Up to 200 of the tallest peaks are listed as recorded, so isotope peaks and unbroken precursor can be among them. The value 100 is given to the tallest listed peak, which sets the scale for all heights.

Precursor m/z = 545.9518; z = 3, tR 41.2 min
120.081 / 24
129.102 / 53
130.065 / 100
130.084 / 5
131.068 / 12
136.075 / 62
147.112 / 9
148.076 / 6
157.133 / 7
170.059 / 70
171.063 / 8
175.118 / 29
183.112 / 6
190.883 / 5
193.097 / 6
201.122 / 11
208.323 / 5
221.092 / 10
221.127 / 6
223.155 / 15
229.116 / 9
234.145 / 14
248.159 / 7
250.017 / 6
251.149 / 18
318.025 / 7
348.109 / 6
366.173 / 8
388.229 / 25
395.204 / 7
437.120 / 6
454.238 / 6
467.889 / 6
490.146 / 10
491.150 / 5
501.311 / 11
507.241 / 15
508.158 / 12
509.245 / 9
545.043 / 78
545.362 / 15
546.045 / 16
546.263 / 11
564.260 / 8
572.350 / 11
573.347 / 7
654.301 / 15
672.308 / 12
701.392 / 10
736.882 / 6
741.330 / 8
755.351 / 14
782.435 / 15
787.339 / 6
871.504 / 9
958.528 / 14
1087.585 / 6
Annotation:
175.118	y1 +R
388.229	y4 +AAA
501.311	y5 +I
572.350	y6 +A
701.392	y7 +E
871.504	y9 +GL
958.528	y10 +S
736.882	y15^2
221.092	b2 +YG
193.097	a2
136.075	Y immonium
Interpretation: YGEAEKSGLEAIAAAR
Confidence: 0.99
PTMs: none
Molecular formula: C70H114N20O25
Theoretical neutral mass: 1634.8264 Da
Explained intensity: 22%
Protein: Eukaryotic translation initiation factor 3 subunit F (ASPBRDRAFT_29199, A0A1L9URA3)
Protein positions: 187-202
Measured neutral mass: 1634.834 Da

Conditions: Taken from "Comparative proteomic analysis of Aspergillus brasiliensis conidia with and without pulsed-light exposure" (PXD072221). The specimen is from Aspergillus brasiliensis CBS 101740. Sample details: strain: CBS 101740; material: conidia; treatment: pulsed light; dose: 1.24 J/cm2. The digesting enzyme was trypsin. Run on Q Exactive HF.